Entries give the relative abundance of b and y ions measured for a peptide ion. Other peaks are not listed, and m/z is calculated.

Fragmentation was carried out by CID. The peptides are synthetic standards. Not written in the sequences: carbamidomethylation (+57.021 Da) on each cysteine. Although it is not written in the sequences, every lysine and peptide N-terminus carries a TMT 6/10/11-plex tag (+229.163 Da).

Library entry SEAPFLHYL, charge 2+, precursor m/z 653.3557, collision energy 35
[273.158, 2.00] (y(4)^2), [295.165, 2.00] (y(2)), [432.224, 9.00] (y(3)),
[446.245, 3.00] (b(2)), [506.277, 100.00] (b(7)^2), [517.282, 8.00] (b(3)),
[545.308, 2.00] (y(4)), [587.808, 60.01] (b(8)^2), [761.403, 13.00] (b(5)),
[789.429, 2.00] (y(6)), [860.466, 1.00] (y(7)), [874.487, 60.01] (b(6)),
[1011.546, 4.00] (b(7))

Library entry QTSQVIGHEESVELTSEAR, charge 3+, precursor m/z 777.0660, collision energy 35
[246.156, 14.28] (y(2)), [338.685, 8.57] (y(6)^2), [358.229, 8.57] (b(1)),
[375.199, 5.71] (y(3)), [452.740, 5.71] (y(8)^2), [459.276, 11.43] (b(2)),
[462.231, 14.28] (y(4)), [496.256, 5.71] (y(9)^2), [540.804, 25.71] (b(8)^2),
[546.308, 5.71] (b(3)), [560.778, 11.43] (y(10)^2), [563.278, 31.42] (y(5)),
[605.325, 94.29] (b(9)^2), [625.299, 11.43] (y(11)^2), [669.846, 100.00] (b(10)^2),
[674.367, 79.98] (b(4)), [676.362, 48.56] (y(6)), [693.828, 45.70] (y(12)^2),
[713.362, 97.12] (b(11)^2), [722.339, 48.56] (y(13)^2), [762.896, 45.70] (b(12)^2),
[805.405, 54.30] (y(7)), [827.418, 71.44] (b(13)^2), [828.415, 28.56] (y(15)^2),
[883.960, 17.14] (b(14)^2), [886.520, 68.55] (b(6)), [892.445, 8.57] (y(16)^2),
[904.473, 34.28] (y(8)), [934.484, 45.70] (b(15)^2), [943.541, 65.72] (b(7)),
[978.000, 11.43] (b(16)^2), [986.485, 22.85] (y(18)^2), [991.505, 51.42] (y(9)),
[1042.521, 37.13] (b(17)^2), [1078.039, 11.43] (b(18)^2), [1080.600, 11.43] (b(8)),
[1120.548, 51.42] (y(10)), [1209.642, 2.86] (b(9)), [1249.591, 42.85] (y(11)),
[1386.650, 2.86] (y(12)), [1443.671, 11.43] (y(13))

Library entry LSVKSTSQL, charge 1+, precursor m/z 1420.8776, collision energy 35
[430.286, 4.00] (b(2)), [529.355, 7.00] (b(3)), [886.613, 68.99] (b(4)),
[892.530, 34.01] (y(6)), [973.645, 29.00] (b(5)), [991.599, 15.00] (y(7)),
[1074.692, 32.01] (b(6)), [1078.631, 52.00] (y(8)), [1161.724, 32.01] (b(7)),
[1289.783, 100.00] (b(8))

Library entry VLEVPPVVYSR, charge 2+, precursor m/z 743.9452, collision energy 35
[329.239, 24.00] (b(1)), [425.214, 2.00] (y(3)), [442.323, 17.00] (b(2)),
[458.766, 1.00] (y(8)^2), [524.283, 2.00] (y(4)), [571.365, 74.02] (b(3)),
[623.351, 1.00] (y(5)), [670.434, 70.02] (b(4)), [720.404, 7.00] (y(6)),
[767.486, 3.00] (b(5)), [817.457, 100.00] (y(7)), [916.525, 45.00] (y(8)),
[963.608, 10.00] (b(7)), [1045.568, 33.01] (y(9)), [1062.676, 10.00] (b(8)),
[1158.652, 58.01] (y(10)), [1225.739, 3.00] (b(9)), [1312.771, 4.00] (b(10))